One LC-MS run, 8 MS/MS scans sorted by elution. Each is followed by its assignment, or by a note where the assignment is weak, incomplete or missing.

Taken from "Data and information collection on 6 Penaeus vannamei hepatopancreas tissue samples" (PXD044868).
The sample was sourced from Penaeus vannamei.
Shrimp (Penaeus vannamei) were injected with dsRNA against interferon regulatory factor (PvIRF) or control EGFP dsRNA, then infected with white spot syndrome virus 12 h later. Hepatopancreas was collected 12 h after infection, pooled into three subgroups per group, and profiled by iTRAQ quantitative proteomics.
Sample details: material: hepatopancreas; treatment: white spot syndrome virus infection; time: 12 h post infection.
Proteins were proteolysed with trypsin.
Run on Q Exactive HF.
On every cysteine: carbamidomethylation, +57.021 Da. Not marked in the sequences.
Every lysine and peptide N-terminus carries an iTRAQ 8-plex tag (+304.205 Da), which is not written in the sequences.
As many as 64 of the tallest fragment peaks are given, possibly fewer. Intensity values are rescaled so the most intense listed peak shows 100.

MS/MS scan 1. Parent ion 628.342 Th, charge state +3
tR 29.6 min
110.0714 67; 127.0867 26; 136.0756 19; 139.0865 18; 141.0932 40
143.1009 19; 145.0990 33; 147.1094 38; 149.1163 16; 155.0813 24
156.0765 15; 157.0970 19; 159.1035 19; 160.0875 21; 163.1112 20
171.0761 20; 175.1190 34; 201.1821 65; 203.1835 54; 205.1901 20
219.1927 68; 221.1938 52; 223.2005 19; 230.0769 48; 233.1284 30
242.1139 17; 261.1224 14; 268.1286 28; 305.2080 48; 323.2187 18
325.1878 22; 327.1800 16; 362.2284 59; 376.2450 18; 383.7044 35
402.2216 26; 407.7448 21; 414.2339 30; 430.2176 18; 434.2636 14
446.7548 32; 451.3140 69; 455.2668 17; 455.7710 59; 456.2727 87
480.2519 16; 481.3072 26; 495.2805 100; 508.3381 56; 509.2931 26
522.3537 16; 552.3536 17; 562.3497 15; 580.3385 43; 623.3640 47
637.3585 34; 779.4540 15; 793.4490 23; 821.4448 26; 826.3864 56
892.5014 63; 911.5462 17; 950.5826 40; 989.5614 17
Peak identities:
451.3140	y1
892.5014	y6
508.3381	y2
623.3640	y3
580.3385	b3
637.3585	b4
446.7548	y6^2+
821.4448	b6
481.3072	a2
793.4490	a6
242.1139	internal AGP[Oxidation]
779.4540	y5
Best match: GFAGP[Oxidation]AGP[Oxidation]P[Oxidation]GVDGK [medium]

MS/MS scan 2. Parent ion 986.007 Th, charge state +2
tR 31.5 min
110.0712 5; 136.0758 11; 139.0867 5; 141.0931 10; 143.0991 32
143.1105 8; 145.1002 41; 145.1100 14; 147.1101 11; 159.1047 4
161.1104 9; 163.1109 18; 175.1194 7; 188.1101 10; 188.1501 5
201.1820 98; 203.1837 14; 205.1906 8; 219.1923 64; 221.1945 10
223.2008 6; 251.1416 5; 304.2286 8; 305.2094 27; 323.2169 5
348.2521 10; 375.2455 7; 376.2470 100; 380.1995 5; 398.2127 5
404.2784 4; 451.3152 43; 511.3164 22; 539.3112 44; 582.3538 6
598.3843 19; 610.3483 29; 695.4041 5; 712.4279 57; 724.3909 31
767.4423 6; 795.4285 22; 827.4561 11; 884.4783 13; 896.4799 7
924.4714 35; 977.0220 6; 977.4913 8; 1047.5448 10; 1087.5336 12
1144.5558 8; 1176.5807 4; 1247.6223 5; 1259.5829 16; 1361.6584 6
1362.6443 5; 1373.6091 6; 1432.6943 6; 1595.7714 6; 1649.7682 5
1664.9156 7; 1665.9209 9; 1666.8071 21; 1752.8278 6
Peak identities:
376.2470	b1
712.4279	y3
539.3112	b2
451.3152	y1
924.4714	b6
724.3909	b4
610.3483	b3
305.2094	tag ion
795.4285	b5
511.3164	a2
598.3843	y2
1259.5829	b9
884.4783	y5
1087.5336	b7
827.4561	y4
136.0758	immonium Y
1047.5448	y6
348.2521	a1
1144.5558	b8
977.4913	prec-NH3^2+
896.4799	a6
1432.6943	y10
1595.7714	y11
1361.6584	y9
582.3538	a3
695.4041	y3-NH3
1247.6223	y8
1176.5807	y7
Best match: AYANAEYGN[Deamidated]NFK [high]
Mods: deamidation on N9 | Molecular formula: C75[13C]14H131N21[15N]2O27 | Calculated monoisotopic mass: 1969.9995 Da | Organism: Penaeus vannamei

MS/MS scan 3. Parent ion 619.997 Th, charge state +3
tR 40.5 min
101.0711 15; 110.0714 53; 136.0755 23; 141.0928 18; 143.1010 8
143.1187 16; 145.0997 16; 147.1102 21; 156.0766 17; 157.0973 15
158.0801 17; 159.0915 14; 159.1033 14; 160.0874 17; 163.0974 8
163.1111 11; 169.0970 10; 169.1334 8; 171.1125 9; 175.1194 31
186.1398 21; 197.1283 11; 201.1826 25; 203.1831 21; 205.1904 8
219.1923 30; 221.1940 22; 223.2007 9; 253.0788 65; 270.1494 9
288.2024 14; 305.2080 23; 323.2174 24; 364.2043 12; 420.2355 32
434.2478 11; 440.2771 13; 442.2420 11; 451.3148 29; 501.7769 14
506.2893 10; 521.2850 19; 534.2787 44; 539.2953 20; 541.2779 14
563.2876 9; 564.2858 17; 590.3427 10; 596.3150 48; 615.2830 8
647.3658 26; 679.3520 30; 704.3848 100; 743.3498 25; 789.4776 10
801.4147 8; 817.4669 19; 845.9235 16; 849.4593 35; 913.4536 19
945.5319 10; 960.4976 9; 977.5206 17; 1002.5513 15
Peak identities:
704.3848	b5
596.3150	y6
534.2787	b3
849.4593	y9-CH4SO
420.2355	b1
175.1194	y1
679.3520	y7-CH4SO
647.3658	b4
743.3498	y7
539.2953	y5
817.4669	b6
913.4536	y9
977.5206	y10-CH4SO
101.0711	immonium Q
1002.5513	b8
442.2420	y4
789.4776	a6
506.2893	a3
945.5319	b7
270.1494	y5^2+
Best match: DGGIGIQGIM[Oxidation]GPP[Oxidation]GPR [medium]

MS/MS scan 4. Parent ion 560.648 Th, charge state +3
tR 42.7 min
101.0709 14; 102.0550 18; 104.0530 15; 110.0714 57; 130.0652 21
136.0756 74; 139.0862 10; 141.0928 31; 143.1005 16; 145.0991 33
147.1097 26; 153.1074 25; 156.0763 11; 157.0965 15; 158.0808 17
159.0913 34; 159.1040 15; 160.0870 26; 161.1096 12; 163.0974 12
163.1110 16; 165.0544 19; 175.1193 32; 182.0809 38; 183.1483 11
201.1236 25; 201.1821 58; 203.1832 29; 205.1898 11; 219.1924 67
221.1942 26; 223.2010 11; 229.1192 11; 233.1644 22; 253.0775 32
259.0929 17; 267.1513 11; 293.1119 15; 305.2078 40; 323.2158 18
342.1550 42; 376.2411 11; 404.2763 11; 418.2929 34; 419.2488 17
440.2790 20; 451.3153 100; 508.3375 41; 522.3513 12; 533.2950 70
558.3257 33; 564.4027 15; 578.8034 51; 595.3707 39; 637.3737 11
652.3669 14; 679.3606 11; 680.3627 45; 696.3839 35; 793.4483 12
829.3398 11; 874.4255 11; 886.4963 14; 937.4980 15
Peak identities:
451.3153	y1
533.2950	b2
680.3627	b3
508.3375	y2
595.3707	y3
419.2488	b1
937.4980	b6
886.4963	y6
652.3669	a3
793.4483	b4
Best match: NNFLSGFSGK as its M+1 isotope [high]
Mods: only the fixed ones | Molecular formula: C62[13C]14H119N19[15N]2O21 | Calculated monoisotopic mass: 1677.9300 Da

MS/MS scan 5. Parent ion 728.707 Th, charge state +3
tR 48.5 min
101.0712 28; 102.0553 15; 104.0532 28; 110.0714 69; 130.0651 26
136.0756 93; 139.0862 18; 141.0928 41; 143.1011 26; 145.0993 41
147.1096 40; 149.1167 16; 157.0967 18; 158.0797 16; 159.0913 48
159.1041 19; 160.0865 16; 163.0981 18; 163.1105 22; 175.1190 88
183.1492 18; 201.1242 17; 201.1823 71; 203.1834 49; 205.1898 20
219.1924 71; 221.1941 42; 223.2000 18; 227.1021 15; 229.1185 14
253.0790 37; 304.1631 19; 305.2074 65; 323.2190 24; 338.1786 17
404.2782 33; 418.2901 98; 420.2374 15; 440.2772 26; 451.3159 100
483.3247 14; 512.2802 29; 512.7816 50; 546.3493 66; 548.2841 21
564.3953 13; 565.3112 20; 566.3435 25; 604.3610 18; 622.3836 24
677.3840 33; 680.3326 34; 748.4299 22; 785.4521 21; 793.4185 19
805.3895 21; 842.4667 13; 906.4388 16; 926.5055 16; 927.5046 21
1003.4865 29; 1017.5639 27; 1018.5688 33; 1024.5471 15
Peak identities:
418.2901	b1
136.0756	immonium Y
175.1190	y1
546.3493	b2
680.3326	y5
677.3840	b3
101.0712	immonium Q
104.0532	immonium M
748.4299	b4
548.2841	y4-NH3
565.3112	y4
793.4185	y6
338.1786	y2
Best match: LQMAQSDANQIN[Deamidated]NLYR [fairly high]
Mods: deamidation on N12 | Molecular formula: C85[13C]7H150N27[15N]O31S | Calculated monoisotopic mass: 2183.0948 Da

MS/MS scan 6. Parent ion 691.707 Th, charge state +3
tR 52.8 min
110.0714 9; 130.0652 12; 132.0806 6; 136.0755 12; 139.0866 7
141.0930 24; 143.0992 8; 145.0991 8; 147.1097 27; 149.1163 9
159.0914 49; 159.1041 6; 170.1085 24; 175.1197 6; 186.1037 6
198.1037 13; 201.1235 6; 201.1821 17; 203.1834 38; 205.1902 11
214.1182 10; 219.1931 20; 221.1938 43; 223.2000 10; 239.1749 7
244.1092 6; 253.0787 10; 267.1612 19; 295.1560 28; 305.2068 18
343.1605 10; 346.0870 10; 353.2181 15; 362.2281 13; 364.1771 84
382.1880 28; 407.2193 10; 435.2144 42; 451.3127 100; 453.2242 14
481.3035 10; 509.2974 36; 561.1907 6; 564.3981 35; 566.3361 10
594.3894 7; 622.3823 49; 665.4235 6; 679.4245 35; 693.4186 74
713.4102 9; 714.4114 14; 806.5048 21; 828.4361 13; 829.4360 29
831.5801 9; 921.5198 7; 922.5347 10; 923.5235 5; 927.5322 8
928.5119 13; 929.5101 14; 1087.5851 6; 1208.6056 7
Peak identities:
451.3127	y1
693.4186	b4
622.3823	b3
159.0914	immonium W
509.2974	b2
564.3981	y2
679.4245	y3
806.5048	b5
362.2281	b1
346.0870	internal N[Deamidated]N[Deamidated]D
481.3035	a2
922.5347	y5
921.5198	b6
1208.6056	b9
594.3894	a3
665.4235	a4
Best match: GFLAIN[Deamidated]N[Deamidated]DGWDLK [fairly high]
Mods: deamidation on N6 and deamidation on N7 | Molecular formula: C81[13C]14H145N21[15N]2O28 | Calculated monoisotopic mass: 2072.1040 Da

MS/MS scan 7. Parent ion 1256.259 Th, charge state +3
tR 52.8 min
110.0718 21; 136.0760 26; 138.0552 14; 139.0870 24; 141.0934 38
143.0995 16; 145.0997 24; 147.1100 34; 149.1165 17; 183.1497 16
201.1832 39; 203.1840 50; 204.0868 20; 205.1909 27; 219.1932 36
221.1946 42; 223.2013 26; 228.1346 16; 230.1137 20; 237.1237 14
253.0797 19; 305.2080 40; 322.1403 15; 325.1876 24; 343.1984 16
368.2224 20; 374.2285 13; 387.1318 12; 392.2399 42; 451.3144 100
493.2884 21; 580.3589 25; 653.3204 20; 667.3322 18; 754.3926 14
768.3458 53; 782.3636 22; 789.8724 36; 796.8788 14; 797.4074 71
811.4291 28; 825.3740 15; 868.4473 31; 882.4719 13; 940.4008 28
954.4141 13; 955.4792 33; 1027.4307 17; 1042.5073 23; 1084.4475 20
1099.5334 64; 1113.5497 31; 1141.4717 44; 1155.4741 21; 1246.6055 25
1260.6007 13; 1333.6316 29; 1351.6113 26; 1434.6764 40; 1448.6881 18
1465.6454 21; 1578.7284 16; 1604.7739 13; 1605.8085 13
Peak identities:
451.3144	y1
797.4074	y4
1099.5334	y8
768.3458	b4
1141.4717	b9
392.2399	b1
1434.6764	y11
955.4792	y6
868.4473	y5
1333.6316	y10
940.4008	b6
136.0760	immonium Y
1351.6113	b11
580.3589	y2
1246.6055	y9
325.1876	internal PLN
1042.5073	y7
1465.6454	b12
493.2884	b2
653.3204	b3
1084.4475	b8
1027.4307	b7
1578.7284	b13
228.1346	internal LN
825.3740	b5
322.1403	internal TYG
1604.7739	y13
Best match: STCN[Deamidated]GDSGGPLNLNGM[Oxidation]TYGITSFGSSAGCEK as its M+2 isotope [fairly high]
Mods: deamidation on N4 and oxidation on M16 | Molecular formula: C141[13C]14H246N42[15N]2O58S3 | Calculated monoisotopic mass: 3763.7225 Da

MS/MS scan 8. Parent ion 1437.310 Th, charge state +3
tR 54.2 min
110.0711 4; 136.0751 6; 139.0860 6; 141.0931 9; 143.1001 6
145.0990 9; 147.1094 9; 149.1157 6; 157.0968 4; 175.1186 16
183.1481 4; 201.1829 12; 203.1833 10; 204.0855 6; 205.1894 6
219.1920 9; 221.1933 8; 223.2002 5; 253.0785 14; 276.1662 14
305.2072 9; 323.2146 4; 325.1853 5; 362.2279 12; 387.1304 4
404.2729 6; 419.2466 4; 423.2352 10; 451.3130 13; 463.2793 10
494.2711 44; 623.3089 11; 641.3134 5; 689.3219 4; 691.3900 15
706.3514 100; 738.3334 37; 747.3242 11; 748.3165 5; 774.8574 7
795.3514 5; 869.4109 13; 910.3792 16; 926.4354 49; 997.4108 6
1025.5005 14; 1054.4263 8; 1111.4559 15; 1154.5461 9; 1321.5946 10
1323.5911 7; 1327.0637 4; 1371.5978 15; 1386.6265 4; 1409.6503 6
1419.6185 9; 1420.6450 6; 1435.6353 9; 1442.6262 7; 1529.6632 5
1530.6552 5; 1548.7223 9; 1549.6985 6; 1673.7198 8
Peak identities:
706.3514	y6
926.4354	y8
494.2711	y4
738.3334	b4
175.1186	y1
910.3792	b6
1371.5978	y12
1111.4559	b9
1025.5005	y9
276.1662	y2
869.4109	y7
362.2279	b1
623.3089	b3
423.2352	y3
463.2793	b2
1321.5946	b11
1154.5461	y10
1548.7223	b13
1435.6353	b12
1673.7198	y16
1054.4263	b8
1442.6262	y13
997.4108	b7
136.0751	immonium Y
1530.6552	y14 isotope
325.1853	internal PLN
795.3514	b5
1529.6632	y14
157.0968	internal VG
689.3219	y6-NH3
Best match: GTCN[Deamidated]GDSGGPLNLNGM[Oxidation]TYGITSFGSSAGCEVGYPDAFTR as its M+1 isotope [medium] or GTCN[Deamidated]GDSGGPLNLN[Deamidated]GM[Oxidation]TYGITSFGSSAGCEVGYPDAFTR [very low]
Deamidation and a 13C precursor both add about 1 Da.
Organism: Penaeus vannamei